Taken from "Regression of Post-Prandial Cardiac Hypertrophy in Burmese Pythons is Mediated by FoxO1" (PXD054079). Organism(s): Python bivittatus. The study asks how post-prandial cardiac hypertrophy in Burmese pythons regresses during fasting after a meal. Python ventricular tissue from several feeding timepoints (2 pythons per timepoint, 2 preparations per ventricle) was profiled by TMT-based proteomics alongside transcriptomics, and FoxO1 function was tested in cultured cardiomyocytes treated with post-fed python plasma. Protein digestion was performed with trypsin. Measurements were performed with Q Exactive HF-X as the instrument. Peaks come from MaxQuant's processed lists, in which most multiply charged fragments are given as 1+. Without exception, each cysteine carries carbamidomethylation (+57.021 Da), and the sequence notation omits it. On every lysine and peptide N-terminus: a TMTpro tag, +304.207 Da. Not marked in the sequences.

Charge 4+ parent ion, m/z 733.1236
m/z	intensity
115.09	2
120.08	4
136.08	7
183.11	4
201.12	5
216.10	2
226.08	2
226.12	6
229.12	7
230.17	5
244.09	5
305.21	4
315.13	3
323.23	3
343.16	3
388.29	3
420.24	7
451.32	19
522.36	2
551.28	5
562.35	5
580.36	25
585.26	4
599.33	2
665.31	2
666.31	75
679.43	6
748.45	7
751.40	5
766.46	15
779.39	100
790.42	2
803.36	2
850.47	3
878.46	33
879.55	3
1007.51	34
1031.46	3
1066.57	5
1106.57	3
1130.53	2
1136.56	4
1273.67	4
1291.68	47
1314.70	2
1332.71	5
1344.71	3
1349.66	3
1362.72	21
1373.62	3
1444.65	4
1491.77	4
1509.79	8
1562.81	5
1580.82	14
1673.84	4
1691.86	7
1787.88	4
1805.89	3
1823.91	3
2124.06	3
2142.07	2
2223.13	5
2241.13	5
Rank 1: unknown
Measured neutral mass: 2928.465 Da